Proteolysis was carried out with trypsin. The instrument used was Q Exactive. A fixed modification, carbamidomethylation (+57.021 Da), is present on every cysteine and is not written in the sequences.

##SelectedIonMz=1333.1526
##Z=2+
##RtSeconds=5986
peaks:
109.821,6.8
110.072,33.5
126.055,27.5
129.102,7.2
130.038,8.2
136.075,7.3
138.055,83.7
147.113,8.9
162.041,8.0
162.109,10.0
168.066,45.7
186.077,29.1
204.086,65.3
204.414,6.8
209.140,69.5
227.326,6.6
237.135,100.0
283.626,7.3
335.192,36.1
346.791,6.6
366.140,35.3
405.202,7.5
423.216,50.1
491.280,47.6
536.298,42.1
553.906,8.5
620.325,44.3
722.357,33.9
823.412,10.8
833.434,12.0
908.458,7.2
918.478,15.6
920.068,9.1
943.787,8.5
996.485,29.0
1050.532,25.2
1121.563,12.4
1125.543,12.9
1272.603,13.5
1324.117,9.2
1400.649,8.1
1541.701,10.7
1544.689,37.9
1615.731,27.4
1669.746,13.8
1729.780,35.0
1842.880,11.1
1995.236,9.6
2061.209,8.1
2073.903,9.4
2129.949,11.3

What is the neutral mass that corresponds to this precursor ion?
2664.291 Da, from (m/z − 1.00728) × 2.

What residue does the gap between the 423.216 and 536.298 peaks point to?
The spacing comes out at 113.082. That corresponds to leucine or isoleucine (L/I), residue mass 113.084.

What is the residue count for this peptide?
Residues: 24.

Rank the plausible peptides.
HVWLGETINAGSQFEYNVEGVTSK
Match confidence: firm, 99%
Close rivals: -

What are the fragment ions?
110.072 imm H | 129.102 y1-H2O | 136.075 imm Y | 147.113 y1 | 209.140 a2 | 237.135 b2 | 335.192 y3 | 405.202 b3-H2O | 423.216 b3 | 491.280 y5 | 536.298 b4 | 620.325 y6 | 722.357 b6 | 823.412 b7 | 833.434 y8 | 918.478 b8-H2O | 996.485 y9 | 1050.532 b9 | 1121.563 b10 | 1125.543 y10 | 1272.603 y11 | 1324.117 prec-H2O(2+) | 1400.649 y12 | 1615.731 y15 | 1729.780 y16 | 1842.880 y17

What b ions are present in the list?
b2, b3, b4, b6, b7, b9 and b10.

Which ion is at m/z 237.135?
mz=237.135; ion=b2; description=the first 2 residues (HV), charge 1+

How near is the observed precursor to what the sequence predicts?
Error +3.2 ppm vs. calculated m/z 1333.1483.

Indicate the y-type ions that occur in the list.
y1, y3, y5, y6, y8, y9, y10, y11, y12, y15, y16 and y17.